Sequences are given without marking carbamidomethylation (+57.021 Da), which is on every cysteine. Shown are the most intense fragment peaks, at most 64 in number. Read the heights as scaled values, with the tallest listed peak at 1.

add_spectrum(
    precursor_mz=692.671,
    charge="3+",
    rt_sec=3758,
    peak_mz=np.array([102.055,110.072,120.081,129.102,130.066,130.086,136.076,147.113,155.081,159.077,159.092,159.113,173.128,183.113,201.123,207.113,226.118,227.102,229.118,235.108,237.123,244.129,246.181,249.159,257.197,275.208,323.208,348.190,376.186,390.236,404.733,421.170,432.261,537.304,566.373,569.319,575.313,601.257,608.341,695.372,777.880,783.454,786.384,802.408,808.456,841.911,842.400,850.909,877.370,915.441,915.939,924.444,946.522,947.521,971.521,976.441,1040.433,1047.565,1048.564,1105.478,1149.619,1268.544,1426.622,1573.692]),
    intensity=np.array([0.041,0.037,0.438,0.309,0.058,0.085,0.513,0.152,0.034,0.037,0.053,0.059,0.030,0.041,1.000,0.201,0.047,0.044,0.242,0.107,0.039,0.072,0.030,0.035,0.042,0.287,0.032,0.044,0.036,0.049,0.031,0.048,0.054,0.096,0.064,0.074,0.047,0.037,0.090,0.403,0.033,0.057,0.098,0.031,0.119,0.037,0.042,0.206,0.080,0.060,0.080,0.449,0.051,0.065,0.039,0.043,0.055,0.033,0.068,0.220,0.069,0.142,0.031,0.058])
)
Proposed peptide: DLFEERGEEYLSAFDKK
Conf.: high, 99%
Modifications: none | Molecular formula: C93H138N22O32 | Share of listed intensity explained: 76% | Taxon: Homo sapiens | Measured neutral mass: 2074.991 Da | Residues whose order the peaks leave open: D1-L2, E5-E8
Peak assignments: 201.123 (a2), 136.076 (Imm-Y), 924.444 (y15++), 120.081 (Imm-F), 695.372 (y6), 129.102 (y1-H2O), 275.208 (y2), 229.118 (b2), 1105.478 (b9), 850.909 (y14++), 147.113 (y1), 1268.544 (b10), 808.456 (y7), 786.384 (y13++), 537.304 (y4), 608.341 (y5), 130.086 (y1-NH3), 915.939 (y15-NH3++), 244.129 (int DK), 915.441 (y15-H2O++), 390.236 (y3), 421.170 (int SAFD), 348.190 (y6++), 976.441 (b8), 257.197 (y2-H2O), 842.400 (y14-NH3++), 102.055 (Imm-E), 971.521 (y8), 159.077 (int SA), 841.911 (y14-H2O++), 376.186 (b3), 777.880 (y13-NH3++), 404.733 (y7++)

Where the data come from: Material from Homo sapiens was analysed. Sample details: tag: FLAG. Digestion enzyme: trypsin. The technique used to fragment the peptides was HCD.